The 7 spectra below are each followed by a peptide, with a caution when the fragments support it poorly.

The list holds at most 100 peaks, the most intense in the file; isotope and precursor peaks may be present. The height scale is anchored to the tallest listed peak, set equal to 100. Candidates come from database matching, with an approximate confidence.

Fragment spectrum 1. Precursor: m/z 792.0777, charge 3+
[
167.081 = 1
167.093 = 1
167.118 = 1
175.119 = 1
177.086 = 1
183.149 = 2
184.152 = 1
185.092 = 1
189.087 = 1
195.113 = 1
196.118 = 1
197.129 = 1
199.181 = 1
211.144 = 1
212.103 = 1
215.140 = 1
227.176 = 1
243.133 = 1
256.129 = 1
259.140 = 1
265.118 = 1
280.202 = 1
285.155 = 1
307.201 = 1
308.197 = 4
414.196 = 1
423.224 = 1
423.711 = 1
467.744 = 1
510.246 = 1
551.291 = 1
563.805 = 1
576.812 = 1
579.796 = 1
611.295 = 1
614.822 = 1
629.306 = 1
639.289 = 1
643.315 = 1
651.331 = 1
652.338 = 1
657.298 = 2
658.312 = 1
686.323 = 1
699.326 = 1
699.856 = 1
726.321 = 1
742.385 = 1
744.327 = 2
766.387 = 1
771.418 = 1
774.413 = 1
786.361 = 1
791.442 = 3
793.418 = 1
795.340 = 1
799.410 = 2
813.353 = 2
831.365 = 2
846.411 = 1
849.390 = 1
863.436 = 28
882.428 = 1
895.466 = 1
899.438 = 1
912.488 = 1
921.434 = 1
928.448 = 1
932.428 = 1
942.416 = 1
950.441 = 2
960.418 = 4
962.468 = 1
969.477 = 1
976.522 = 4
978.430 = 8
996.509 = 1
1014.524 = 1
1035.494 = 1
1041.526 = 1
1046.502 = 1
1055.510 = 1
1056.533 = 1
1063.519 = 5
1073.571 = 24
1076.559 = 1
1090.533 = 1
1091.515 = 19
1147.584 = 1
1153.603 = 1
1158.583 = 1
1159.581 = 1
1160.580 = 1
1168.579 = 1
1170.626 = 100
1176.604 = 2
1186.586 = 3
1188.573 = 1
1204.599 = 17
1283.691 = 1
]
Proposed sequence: EYLGH[+57.0215]SSFLLPPLPNTQFTR
Confidence in the match: very low
Other contenders: [+57.0215]-EYLGHSSFLLPPLPNTQFTR, very low; E[+57.0215]YLGHSSFLLPPLPNTQFTR, very low
The fragments leave the site open.
Peak labels for the leading candidate:
167.118	int PP-CO
175.119	y1
183.149	int LP-CO
184.152	int LP-CO M+1
195.113	int PP
196.118	int PP M+1
199.181	int LL-CO
211.144	int LP
212.103	int PN
227.176	int LL
259.140	y2-NH3
265.118	a2
308.197	int LPP
423.711	y7-NH3(2+)
551.291	y4
576.812	y10-H2O(2+)
629.306	a5
639.289	b5-H2O
651.331	b11(2+)
652.338	y5
657.298	b5
699.856	b12(2+)
726.321	b6-H2O
744.327	b6
766.387	y6
813.353	b7-H2O
831.365	b7
846.411	y7-NH3
863.436	y7
950.441	a8
960.418	b8-H2O
976.522	y8
978.430	b8
1041.526	b18-NH3(2+)
1063.519	a9
1073.571	y9
1091.515	b9
1153.603	y10-NH3
1170.626	y10
1176.604	a10
1186.586	b10-H2O
1204.599	b10

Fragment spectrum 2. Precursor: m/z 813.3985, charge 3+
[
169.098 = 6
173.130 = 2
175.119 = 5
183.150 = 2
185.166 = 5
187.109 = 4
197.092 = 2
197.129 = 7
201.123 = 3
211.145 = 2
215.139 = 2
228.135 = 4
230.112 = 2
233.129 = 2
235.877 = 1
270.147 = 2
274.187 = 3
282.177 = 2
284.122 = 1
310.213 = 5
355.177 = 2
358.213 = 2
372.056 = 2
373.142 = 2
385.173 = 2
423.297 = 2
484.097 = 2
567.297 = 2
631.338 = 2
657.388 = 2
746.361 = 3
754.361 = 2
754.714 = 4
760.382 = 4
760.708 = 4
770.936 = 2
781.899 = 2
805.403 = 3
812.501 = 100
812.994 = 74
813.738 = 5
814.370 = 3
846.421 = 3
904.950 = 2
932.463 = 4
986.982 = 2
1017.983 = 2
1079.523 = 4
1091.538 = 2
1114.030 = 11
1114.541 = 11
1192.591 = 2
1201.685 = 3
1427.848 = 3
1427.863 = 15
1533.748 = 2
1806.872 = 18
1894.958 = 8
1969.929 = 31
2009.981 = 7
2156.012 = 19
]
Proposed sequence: IPAWYDEAGNVYVGRDEVEVR with an M+1 precursor
Confidence in the match: very high
Peak labels:
169.098	int PA
175.119	y1
183.150	a2
211.145	b2
274.187	y2
282.177	b3
355.177	int PAW
631.338	y5
746.361	b6
781.899	y14(2+)
846.421	b15(2+)
1017.983	b18(2+)
1114.030	y19(2+)
1114.541	y19(2+) M+1
1806.872	b16
1969.929	y17
2156.012	y18

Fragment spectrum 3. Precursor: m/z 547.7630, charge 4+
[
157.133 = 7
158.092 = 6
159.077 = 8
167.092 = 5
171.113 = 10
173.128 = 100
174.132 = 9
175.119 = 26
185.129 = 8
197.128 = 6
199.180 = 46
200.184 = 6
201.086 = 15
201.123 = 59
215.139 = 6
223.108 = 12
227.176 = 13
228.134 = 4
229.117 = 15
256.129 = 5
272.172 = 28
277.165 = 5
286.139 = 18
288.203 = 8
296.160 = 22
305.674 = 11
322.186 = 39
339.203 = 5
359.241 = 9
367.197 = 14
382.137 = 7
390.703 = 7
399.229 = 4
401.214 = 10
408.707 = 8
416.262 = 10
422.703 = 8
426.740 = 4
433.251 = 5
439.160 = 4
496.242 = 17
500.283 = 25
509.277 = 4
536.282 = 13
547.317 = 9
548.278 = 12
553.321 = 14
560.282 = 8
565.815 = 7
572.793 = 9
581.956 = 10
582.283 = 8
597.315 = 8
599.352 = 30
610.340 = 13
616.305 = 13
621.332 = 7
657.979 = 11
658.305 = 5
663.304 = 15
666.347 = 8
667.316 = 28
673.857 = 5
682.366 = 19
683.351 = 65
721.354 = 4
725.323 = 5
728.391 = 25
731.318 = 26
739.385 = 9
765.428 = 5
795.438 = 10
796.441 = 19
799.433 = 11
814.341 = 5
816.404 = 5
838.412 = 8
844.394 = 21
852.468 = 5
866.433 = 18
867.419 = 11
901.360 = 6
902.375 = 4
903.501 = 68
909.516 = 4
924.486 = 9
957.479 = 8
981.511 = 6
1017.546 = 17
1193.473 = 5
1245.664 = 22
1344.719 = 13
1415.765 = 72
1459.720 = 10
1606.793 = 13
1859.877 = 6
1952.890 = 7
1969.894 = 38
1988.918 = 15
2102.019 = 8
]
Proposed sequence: SLEDHFDISYELEH[+57.0215]QIR
Confidence in the match: low
Other contenders: SLEDHFDISYELE[+57.0215]HQIR, very low
The fragments leave the site open.
Peak labels for the leading candidate:
158.092	y1-NH3
173.128	a2
174.132	a2 M+1
175.119	y1
201.123	b2
288.203	y2
305.674	y4(2+)
382.137	int EDH
399.229	y3-NH3
416.262	y3
426.740	y6(2+)
572.793	y8(2+)
581.956	y13(3+)
610.340	y4
616.305	y9(2+)
663.304	y15(3+)
721.354	y11-H2O(2+)
725.323	b12(2+)
739.385	y5
852.468	y6
981.511	y7
1459.720	y11
1606.793	y12
1969.894	y15-H2O

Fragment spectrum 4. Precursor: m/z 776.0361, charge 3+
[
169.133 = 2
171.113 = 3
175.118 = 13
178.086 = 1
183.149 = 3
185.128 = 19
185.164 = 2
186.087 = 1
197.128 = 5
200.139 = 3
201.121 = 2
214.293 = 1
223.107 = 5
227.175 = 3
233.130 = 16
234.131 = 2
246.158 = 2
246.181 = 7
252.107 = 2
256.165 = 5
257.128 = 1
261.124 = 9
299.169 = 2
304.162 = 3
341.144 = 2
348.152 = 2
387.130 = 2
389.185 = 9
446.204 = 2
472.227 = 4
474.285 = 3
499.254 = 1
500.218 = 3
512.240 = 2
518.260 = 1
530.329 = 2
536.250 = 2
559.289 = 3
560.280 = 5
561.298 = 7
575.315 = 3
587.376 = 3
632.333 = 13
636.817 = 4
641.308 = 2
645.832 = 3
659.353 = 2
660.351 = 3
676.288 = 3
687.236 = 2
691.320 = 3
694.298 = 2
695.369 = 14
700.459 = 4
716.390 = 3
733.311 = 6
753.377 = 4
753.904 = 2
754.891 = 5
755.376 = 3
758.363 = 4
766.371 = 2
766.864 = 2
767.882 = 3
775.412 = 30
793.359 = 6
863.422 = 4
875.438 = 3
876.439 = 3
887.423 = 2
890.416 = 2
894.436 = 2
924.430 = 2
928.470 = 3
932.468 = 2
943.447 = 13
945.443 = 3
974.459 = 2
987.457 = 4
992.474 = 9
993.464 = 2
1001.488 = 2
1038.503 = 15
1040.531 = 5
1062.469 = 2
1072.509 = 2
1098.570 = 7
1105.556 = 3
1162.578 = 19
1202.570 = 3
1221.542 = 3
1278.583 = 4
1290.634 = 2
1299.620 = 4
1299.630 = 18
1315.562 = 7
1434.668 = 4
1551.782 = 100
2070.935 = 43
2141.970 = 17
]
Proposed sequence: unidentified

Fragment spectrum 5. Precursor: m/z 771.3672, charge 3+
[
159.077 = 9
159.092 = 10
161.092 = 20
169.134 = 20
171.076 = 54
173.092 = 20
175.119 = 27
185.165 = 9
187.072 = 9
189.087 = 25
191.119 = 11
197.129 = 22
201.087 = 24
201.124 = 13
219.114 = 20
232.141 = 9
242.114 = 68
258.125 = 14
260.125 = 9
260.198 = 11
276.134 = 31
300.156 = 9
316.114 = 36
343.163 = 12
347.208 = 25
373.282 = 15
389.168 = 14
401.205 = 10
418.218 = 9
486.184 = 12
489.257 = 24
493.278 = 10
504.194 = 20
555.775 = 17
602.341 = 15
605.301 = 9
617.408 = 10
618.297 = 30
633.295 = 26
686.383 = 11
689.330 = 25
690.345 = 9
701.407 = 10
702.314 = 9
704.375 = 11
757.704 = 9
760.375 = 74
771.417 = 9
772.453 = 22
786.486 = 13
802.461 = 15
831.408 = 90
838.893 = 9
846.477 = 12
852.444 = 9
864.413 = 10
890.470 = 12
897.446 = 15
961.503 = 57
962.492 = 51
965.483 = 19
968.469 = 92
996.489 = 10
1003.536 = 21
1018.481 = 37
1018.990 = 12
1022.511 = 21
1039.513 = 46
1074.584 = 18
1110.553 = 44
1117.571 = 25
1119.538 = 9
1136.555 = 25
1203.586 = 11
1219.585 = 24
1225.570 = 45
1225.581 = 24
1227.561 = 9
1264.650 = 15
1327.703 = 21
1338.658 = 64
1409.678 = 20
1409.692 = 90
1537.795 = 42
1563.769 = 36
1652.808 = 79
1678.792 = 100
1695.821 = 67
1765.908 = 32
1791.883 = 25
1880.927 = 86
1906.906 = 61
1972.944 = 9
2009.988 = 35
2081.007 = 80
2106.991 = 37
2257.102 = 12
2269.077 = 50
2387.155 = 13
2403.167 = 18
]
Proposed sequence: STAEDIDKALDAAH[+57.0215]AAADAWGR
Confidence in the match: very low
Other contenders: STAEDIDKALD[+57.0215]AAHAAADAWGR, very low; STAEDIDKALDAAHAAAD[+57.0215]AWGR, very low
The fragments leave the site open.
Peak labels for the leading candidate:
159.092	immonium W
161.092	a2
171.076	b2-H2O
175.119	y1
189.087	b2
232.141	y2
242.114	b3-H2O
260.125	b3
300.156	int ALD
316.114	int AED
389.168	b4
418.218	y3
486.184	b5-H2O
489.257	y4
504.194	b5
1018.481	y19-NH3(2+)
1018.990	y19-NH3(2+) M+1
1563.769	y15-NH3
1678.792	y16-NH3
1695.821	y16
1791.883	y17-NH3
1906.906	y18-NH3
2106.991	y20-NH3

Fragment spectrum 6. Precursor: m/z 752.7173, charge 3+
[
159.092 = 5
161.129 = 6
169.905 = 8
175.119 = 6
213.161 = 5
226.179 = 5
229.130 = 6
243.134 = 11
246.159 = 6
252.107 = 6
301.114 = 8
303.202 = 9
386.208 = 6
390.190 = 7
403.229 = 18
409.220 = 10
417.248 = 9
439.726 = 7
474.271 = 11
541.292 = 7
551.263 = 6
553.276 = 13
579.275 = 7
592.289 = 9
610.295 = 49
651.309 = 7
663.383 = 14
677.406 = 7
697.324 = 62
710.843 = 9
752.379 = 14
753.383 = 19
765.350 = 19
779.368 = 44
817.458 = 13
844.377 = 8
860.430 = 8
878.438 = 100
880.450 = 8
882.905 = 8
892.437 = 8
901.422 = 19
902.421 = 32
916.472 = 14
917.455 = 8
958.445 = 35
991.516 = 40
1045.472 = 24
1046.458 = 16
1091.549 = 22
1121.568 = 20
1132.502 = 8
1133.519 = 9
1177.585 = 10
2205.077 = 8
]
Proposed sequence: not identified

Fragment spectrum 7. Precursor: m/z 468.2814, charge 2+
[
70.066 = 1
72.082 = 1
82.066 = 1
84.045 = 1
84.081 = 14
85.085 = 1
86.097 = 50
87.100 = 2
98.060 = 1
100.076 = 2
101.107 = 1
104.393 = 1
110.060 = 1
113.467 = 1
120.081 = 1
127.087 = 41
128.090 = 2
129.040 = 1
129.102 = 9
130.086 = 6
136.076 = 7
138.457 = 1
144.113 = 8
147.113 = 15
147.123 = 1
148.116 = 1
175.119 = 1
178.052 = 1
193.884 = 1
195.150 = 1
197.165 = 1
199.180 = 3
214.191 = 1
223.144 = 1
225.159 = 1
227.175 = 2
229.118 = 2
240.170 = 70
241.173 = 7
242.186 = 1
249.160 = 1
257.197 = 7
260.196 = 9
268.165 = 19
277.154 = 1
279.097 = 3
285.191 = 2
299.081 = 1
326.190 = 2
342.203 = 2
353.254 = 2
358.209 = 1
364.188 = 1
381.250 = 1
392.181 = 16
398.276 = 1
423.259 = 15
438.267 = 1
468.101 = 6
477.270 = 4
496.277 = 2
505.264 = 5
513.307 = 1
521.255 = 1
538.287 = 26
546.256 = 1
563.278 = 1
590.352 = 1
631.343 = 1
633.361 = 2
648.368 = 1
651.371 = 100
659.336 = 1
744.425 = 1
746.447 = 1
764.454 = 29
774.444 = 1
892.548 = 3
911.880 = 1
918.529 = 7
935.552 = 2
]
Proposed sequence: K[+43.0058]LLDYLK
Confidence in the match: high
Peak labels:
84.081	immonium K-NH3
85.085	immonium K-NH3 M+1
86.097	immonium L/I
87.100	immonium L/I M+1
101.107	immonium K
129.102	y1-H2O
130.086	y1-NH3
136.076	immonium Y
144.113	a1
147.113	y1
148.116	y1 M+1
199.180	int LL-CO
227.175	int LL
229.118	int LD
242.186	y2-H2O
249.160	int YL-CO
257.197	a2
260.196	y2
268.165	b2-NH3
277.154	int YL
279.097	int DY
285.191	b2
326.190	y5(2+)
342.203	int LLD
381.250	b3-NH3
392.181	int LDY
398.276	b3
423.259	y3
496.277	b4-NH3
505.264	int LLDY
513.307	b4
521.255	y4-NH3
538.287	y4
633.361	y5-H2O
651.371	y5
659.336	b5-NH3
746.447	y6-H2O
764.454	y6
935.552	prec

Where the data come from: This one is from Pseudomonas aeruginosa BWHPSA046. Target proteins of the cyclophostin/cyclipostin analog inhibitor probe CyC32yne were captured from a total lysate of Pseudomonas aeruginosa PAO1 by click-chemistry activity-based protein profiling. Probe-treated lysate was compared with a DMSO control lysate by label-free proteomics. The proteins were cleaved with trypsin. The experiment used Q Exactive Plus as its mass spectrometer. Charge deconvolution was applied to those fragments whose charge was readable.